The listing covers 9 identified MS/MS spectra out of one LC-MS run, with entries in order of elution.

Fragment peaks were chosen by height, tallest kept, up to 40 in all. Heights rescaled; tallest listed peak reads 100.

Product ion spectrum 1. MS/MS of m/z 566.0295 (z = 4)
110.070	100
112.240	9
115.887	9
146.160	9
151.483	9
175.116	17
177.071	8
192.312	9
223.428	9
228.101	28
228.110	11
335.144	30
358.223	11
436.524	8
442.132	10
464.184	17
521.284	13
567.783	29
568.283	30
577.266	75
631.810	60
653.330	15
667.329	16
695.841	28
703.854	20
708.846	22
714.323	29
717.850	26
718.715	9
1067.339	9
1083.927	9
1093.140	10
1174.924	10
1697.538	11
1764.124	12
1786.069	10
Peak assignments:
ion	m/z
y1 +R	175.12
y2 +C[Carbamidomethyl]	335.14
y3 +E	464.18
y4 +L	577.27
y5 +H	714.32
b1 +[TMT6plex]-Q	358.22
b2 +Y	521.28
b7^2+	567.78
b8^2+ +Q	631.81
b9^2+ +A	667.33
b10^2+ +T	717.85
b10-H2O^2+	708.85
imm H	110.07
b7^2+ 13C	568.28
Sequences that fit:
1. [TMT6plex]-QYVNREDQATLHLEC[Carbamidomethyl]R: very high
Precursor error: -14.7 ppm

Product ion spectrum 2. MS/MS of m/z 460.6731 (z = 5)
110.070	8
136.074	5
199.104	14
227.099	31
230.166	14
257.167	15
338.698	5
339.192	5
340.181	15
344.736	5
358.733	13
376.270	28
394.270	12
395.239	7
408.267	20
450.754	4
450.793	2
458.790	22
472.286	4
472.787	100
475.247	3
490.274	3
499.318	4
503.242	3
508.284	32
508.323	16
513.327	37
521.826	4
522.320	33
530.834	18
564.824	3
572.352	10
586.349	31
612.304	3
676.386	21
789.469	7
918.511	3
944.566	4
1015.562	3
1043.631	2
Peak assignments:
ion	m/z
y1 +K[TMT6plex]	376.27
y2 +H	513.33
y2^2+	257.17
y3 +Y	676.39
y3^2+	338.70
y4 +L	789.47
y4^2+	395.24
y5 +E	918.51
y6 +P	1015.56
y6^2+	508.28
y6^3+	339.19
y7^2+ +L	564.82
b2^2+ +[TMT6plex]-EK[TMT6plex]	358.73
b3^2+ +V	408.27
b4 +E	944.57
b4^2+	472.79
b5 +V	1043.63
b5^2+	522.32
b6^2+ +Q	586.35
y5-H2O^2+	450.75
internal PE-CO	199.10
internal PE	227.10
internal LPE	340.18
internal PELY	503.24
imm H	110.07
imm Y	136.07
tag ion	230.17
Sequences that fit:
1. [TMT6plex]-EK[TMT6plex]VEVQLPELYHK[TMT6plex]: very high
Precursor error: -11.5 ppm

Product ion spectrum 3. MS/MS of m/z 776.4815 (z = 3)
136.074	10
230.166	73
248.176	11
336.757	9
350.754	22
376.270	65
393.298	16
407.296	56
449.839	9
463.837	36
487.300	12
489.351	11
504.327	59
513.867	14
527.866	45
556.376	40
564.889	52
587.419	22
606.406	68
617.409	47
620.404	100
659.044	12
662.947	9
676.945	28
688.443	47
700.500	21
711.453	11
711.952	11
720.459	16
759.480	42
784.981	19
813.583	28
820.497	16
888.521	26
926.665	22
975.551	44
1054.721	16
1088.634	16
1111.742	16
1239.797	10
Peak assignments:
ion	m/z
y1 +K[TMT6plex]	376.27
y2 +Q	504.33
y3 +L	617.41
y4 +A	688.44
y5 +A	759.48
y6 +E	888.52
y7 +S	975.55
y8 +L	1088.63
b1 +[TMT6plex]-K[TMT6plex]	587.42
b2 +L	700.50
b2^2+	350.75
b3 +I	813.58
b3^2+	407.30
b4 +L	926.67
b4^2+	463.84
b5 +Q	1054.72
b5^2+	527.87
b6 +G	1111.74
b6^2+	556.38
b7 +Q	1239.80
b7^2+	620.40
b8^2+ +L	676.95
b9^2+ +S	720.46
b10^2+ +E	784.98
b11^2+ +A	820.50
y2-NH3	487.30
b9-H2O^2+	711.45
b9-NH3^2+	711.95
tag ion	230.17
Sequences that fit:
1. [TMT6plex]-K[TMT6plex]LILQGQLSEAALQK[TMT6plex]: very high
Precursor error: -14.2 ppm

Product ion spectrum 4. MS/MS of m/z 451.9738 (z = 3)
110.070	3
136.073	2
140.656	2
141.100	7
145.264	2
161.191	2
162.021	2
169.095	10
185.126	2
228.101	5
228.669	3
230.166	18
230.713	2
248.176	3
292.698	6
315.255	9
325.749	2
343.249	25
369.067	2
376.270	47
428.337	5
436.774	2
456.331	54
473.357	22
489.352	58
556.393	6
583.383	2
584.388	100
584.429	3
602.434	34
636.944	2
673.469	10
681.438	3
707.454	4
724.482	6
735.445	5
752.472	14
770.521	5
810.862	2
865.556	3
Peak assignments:
ion	m/z
y1 +K[TMT6plex]	376.27
y2 +L	489.35
y3 +L	602.43
y4 +A	673.47
y5 +P	770.52
b1 +[TMT6plex]-L	343.25
b2 +L	456.33
b3 +Q	584.39
b4 +P	681.44
b5 +A	752.47
b6 +L	865.56
b5-NH3	735.45
a1	315.26
a2	428.34
a3	556.39
a5	724.48
internal PA-CO	141.10
internal PA	169.10
internal AL	185.13
tag ion	230.17
Sequences that fit:
1. [TMT6plex]-LLQPALLK[TMT6plex]: high
2. [TMT6plex]-ILQPAIIK[TMT6plex]: very low
Precursor error: -12.2 ppm

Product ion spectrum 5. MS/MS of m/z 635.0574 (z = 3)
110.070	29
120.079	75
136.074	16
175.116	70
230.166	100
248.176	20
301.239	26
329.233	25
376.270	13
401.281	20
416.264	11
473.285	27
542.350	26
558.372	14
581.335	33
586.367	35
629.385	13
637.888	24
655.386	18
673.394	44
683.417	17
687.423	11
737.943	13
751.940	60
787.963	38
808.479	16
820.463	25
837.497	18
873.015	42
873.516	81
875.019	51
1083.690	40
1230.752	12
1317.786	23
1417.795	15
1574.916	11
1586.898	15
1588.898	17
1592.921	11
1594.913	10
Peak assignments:
ion	m/z
y1 +R	175.12
y3 +LL	401.28
y7	1083.69
y7^2+	542.35
y8 +F	1230.75
y9 +S	1317.79
y12 +SGI	1574.92
y12^2+	787.96
b1 +[TMT6plex]-V	329.23
b2 +S	416.26
b3 +G	473.29
b4 +I	586.37
b5 +S	673.39
b6 +F	820.46
b8^2+ +PK[TMT6plex]	637.89
b9^2+ +V	687.42
b10^2+ +E	751.94
b11^2+ +L	808.48
b5-H2O	655.39
a1	301.24
a4	558.37
parent-NH3^3+	629.39
internal PK[TMT6plex]VE	683.42
imm F	120.08
tag ion	230.17
Sequences that fit:
1. [TMT6plex]-VSGISFPK[TMT6plex]VELLR: very high
Precursor error: -10.7 ppm

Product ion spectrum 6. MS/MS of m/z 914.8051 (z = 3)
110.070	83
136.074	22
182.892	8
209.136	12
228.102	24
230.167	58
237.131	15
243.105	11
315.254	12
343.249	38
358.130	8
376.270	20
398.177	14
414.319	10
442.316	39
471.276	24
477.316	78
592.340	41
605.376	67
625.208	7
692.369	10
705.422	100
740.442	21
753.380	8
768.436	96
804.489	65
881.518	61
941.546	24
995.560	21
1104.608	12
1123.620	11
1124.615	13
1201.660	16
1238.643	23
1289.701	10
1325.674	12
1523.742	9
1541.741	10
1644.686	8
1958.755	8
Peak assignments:
ion	m/z
y1 +K[TMT6plex]	376.27
y2 +T	477.32
y3 +D	592.34
y4 +L	705.42
y5 +V	804.49
y6 +H	941.55
y6^2+	471.28
y7 +Y	1104.61
y8 +P	1201.66
b1 +[TMT6plex]-L	343.25
b2 +V	442.32
b3 +Y	605.38
b4 +Y	768.44
b5 +I	881.52
b6 +N	995.56
b7 +Q	1123.62
b8 +D	1238.64
b9 +S	1325.67
b11 +ES	1541.74
b11-H2O	1523.74
a1	315.25
a2	414.32
a4	740.44
internal HV-CO	209.14
internal HV	237.13
internal NQ	243.11
internal NQD	358.13
internal PYH	398.18
imm H	110.07
imm Y	136.07
tag ion	230.17
b7 13C	1124.62
Sequences that fit:
1. [TMT6plex]-LVYYINQDSESPYHVLDTK[TMT6plex]: very high
Precursor error: -14.0 ppm

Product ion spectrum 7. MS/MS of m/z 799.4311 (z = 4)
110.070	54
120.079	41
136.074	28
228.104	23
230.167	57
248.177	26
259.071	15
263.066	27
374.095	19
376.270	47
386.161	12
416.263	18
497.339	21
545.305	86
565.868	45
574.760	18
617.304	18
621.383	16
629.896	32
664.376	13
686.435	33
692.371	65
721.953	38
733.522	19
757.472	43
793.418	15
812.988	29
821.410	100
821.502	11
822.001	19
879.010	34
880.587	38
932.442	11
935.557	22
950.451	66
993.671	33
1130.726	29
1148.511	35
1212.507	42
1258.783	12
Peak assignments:
ion	m/z
y1 +K[TMT6plex]	376.27
y2 +K[TMT6plex]	733.52
y3 +F	880.59
y4 +L	993.67
y4^2+	497.34
y5 +H	1130.73
y5^2+	565.87
y6 +Q	1258.78
y6^2+	629.90
y7^2+ +L	686.44
y8^2+ +A	721.95
y9^2+ +A	757.47
y10^2+ +Q	821.50
y11^2+ +D	879.01
y12^2+ +L	935.56
b2 +[TMT6plex]-SV	416.26
b3 +E	545.31
b4 +F	692.37
b5 +E	821.41
b6 +E	950.45
b8 +M[Oxidation]D	1212.51
y6-NH3^2+	621.38
y10-NH3^2+	812.99
b6-H2O	932.44
b8-CH4SO	1148.51
a4	664.38
a5	793.42
internal M[Oxidation]D	263.07
internal DQAA	386.16
imm H	110.07
imm F	120.08
tag ion	230.17
y10^2+ 13C	822.00
Sequences that fit:
1. [TMT6plex]-SVEFEEM[Oxidation]DILDQAALQHLFK[TMT6plex]K[TMT6plex]: very high
Precursor error: -10.9 ppm

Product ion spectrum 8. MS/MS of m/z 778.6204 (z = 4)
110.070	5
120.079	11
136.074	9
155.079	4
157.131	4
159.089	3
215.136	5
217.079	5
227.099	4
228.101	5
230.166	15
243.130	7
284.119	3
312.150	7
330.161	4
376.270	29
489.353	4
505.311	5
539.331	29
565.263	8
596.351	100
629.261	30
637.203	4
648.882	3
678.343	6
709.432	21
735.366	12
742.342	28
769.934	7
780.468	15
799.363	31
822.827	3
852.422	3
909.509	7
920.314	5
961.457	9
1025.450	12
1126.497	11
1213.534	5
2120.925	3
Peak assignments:
ion	m/z
y1 +K[TMT6plex]	376.27
y2 +Y	539.33
y3 +G	596.35
y4 +L	709.43
y5 +A	780.47
y6 +E	909.51
b5	629.26
b6 +L	742.34
b7 +G	799.36
b9 +PE	1025.45
b10 +T	1126.50
b11 +S	1213.53
b5-CH4SO	565.26
b6-CH4SO	678.34
b7-CH4SO	735.37
b9-CH4SO	961.46
internal GP	155.08
internal TL	215.14
internal DT	217.08
internal PE	227.10
internal EL	243.13
internal GPE	284.12
internal LDT-H2O	312.15
internal LDT	330.16
imm Y	136.07
tag ion	230.17
Sequences that fit:
1. [Acetyl]-M[Oxidation]RGPELGPETSM[Oxidation]EGDVLDTLEALGYK[TMT6plex]: high
Precursor error: -15.0 ppm

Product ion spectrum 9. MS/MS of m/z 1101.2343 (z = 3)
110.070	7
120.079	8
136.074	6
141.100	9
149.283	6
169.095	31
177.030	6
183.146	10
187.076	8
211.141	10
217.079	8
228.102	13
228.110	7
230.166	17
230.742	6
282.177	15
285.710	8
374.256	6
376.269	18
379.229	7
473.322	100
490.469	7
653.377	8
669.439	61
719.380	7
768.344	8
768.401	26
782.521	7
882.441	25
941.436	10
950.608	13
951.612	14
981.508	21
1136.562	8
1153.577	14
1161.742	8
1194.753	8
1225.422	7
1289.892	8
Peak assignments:
ion	m/z
y1 +K[TMT6plex]	376.27
y2 +P	473.32
y4 +PV	669.44
y5 +I	782.52
y7 +PA	950.61
b3 +[TMT6plex]-YFL	653.38
b4 +D	768.40
b5 +N	882.44
b6 +V	981.51
internal PA-CO	141.10
internal PA	169.10
internal PI-CO	183.15
internal PI	211.14
internal TD	217.08
internal IPA	282.18
internal PIPA	379.23
imm F	120.08
imm Y	136.07
tag ion	230.17
y7 13C	951.61
Sequences that fit:
1. [TMT6plex]-YFLDNVGNTDNSESQEVPIPAIPVPK[TMT6plex]: high
Precursor error: -14.3 ppm

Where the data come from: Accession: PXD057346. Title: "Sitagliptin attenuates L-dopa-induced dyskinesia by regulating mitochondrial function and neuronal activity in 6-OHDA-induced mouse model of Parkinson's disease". The sample is from Mus musculus. Experimental condition: run type: fraction series; material: striatum; mixed conditions: vehicle + L-dopa and sitagliptin + L-dopa; fraction: fraction 07. The protein sample was treated with trypsin for digestion. MS instrument: Orbitrap Exploris 240 | fragmentation: HCD.